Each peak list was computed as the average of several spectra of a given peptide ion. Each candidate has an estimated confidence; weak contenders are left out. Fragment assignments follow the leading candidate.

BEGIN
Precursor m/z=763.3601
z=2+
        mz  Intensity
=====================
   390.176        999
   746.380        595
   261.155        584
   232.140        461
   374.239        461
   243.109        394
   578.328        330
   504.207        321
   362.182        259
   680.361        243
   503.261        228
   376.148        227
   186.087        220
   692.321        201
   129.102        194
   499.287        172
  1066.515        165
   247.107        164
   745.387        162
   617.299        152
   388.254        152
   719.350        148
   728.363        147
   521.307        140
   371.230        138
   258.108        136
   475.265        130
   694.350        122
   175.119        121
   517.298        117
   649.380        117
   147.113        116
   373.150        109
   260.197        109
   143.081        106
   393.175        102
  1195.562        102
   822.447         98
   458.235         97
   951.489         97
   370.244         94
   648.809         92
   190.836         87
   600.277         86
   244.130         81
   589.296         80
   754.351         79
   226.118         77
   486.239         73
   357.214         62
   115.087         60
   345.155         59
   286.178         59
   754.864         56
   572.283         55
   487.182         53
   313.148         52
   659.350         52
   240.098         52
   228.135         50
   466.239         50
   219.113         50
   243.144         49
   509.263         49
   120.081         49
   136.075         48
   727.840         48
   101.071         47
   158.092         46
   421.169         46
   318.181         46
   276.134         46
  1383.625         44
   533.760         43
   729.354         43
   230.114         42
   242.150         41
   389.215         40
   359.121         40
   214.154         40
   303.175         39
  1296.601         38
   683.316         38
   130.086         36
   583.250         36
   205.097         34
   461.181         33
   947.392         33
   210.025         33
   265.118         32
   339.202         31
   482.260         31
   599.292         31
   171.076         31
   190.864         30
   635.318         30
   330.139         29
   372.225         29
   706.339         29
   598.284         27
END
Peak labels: 175.119 y1+; 303.175 y2+; 466.239 y3+; 694.350 y5+; 822.447 y6+; 951.489 y7+; 1066.515 y8+; 533.760 y8++; 1195.562 y9+; 598.284 y9++; 1296.601 y10+; 648.809 y10++; 1383.625 y11+; 692.321 y11++; 727.840 y12++; 143.081 b2+; 230.114 b3+; 947.392 b9+; 158.092 y1-NH3+; 683.316 y11-H2O++; 313.148 b4-H2O+; 115.087 a2+; 754.351 p-H2O++; 101.071 imm Q; 136.075 imm Y; 754.864 p-H2O++ M+1
ID: AASTEN(+0.98)EKDLYQR
ID confidence: 0.99
Share of listed intensity explained: 16%
From protein: Respiratory nitrate reductase 1 beta chain (narH, P11349)
Protein positions: 283-295
Taxon: Escherichia coli
Order not shown by the fragments: none

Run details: The sample analysed here came from Escherichia coli. Fragmentation by HCD.